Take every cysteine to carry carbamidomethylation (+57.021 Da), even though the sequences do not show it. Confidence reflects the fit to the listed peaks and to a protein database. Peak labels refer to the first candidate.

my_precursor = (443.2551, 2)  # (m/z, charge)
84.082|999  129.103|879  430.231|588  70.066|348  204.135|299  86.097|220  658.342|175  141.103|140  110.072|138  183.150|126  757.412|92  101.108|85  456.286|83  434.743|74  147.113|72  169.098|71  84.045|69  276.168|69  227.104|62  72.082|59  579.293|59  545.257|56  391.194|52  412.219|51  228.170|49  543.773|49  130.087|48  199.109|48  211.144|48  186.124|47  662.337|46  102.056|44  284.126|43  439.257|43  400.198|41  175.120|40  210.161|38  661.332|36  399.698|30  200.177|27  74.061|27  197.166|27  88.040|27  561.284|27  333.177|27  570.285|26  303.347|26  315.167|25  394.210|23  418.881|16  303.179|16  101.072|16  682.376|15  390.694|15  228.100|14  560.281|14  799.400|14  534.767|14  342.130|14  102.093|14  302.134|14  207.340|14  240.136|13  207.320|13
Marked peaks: y1 at 147.11; y2 at 204.14; y3 at 333.18; y4 at 430.23; y5 at 545.26; y6 at 658.34; y7 at 757.41; b2 at 228.17; b4 at 456.29; b6 at 682.38; y1-H2O at 129.10; y1-NH3 at 130.09; y2-H2O at 186.12; y3-H2O at 315.17; y4-H2O at 412.22; b2-H2O at 210.16; b2-NH3 at 211.14; b4-NH3 at 439.26; a1 at 101.11; a2 at 200.18; p-NH3 2+ at 434.74; int. PE-CO at 199.11; int. PE at 227.10; int. PEG at 284.13; int. DPE at 342.13; imm(P) at 70.07; imm(V) at 72.08; imm(E-H2O) at 84.05; imm(K-NH3) at 84.08; imm(L/I) at 86.10; imm(D) at 88.04; imm(E) at 102.06
Assignment: KVLDPEGK
How sure: 99%
PTMs: none; Molecular formula: C39H68N10O13; Theoretical neutral mass: 884.4967 Da; Matched intensity: 79%; Backbone bonds with an ion: 7 of 7; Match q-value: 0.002; Species: Homo sapiens; Measured neutral mass: 884.496 Da; Peptide ends: one end was not made by the enzyme

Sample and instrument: Biological source: Homo sapiens. Experimental condition: material: cell-derived xenograft tumor; extract: HA-agarose immunoprecipitate, tryptic digest. Enzyme used for proteolysis: trypsin. Fragmentation: HCD; instrument: Q Exactive HF.